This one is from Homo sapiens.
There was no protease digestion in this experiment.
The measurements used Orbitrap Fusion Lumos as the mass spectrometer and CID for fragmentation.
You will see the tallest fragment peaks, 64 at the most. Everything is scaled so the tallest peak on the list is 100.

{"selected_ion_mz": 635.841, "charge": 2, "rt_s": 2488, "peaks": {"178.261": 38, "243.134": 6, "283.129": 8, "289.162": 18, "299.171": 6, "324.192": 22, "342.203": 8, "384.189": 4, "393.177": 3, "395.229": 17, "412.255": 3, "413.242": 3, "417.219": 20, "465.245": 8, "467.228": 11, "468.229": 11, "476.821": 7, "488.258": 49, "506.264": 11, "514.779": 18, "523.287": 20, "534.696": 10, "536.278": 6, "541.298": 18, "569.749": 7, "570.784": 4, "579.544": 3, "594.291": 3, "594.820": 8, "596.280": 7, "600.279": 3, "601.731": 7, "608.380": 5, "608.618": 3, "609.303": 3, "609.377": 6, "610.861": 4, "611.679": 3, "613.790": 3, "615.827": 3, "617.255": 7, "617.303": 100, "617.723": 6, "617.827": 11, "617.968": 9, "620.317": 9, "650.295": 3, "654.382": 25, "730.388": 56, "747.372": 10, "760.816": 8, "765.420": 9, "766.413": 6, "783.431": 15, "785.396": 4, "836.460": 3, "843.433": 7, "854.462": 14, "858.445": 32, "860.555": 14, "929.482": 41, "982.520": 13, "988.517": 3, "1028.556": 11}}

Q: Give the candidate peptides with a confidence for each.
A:
- EIVAQIEAQNR [99%]

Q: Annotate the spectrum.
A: 243.134 b(2); 289.162 y(2); 299.171 internal VAQ; 324.192 b(3)-H2O; 342.203 b(3); 395.229 b(4)-H2O; 412.255 internal IVAQ; 413.242 b(4); 417.219 y(3); 465.245 y(8)²⁺; 488.258 y(4); 506.264 y(9)-NH3²⁺; 514.779 y(9)²⁺; 523.287 b(5)-H2O; 541.298 b(5); 600.279 y(5)-NH3; 617.303 y(5); 654.382 b(6); 730.388 y(6); 765.420 b(7)-H2O; 783.431 b(7); 836.460 b(8)-H2O; 854.462 b(8); 858.445 y(7); 929.482 y(8); 982.520 b(9); 1028.556 y(9)

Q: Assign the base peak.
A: You are looking at y(5) at m/z 617.303, which corresponds to the last 5 residues (EAQNR), charge 1+.

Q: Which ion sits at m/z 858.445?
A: The ion y(7) accounts for m/z 858.445: the last 7 residues (QIEAQNR), charge 1+.

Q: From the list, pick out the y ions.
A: y2, y3, y4, y5, y6, y7, y8 and y9.

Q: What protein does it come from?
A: AP-3 complex subunit sigma-2 (AP3S2, P59780), residues 136 to 146.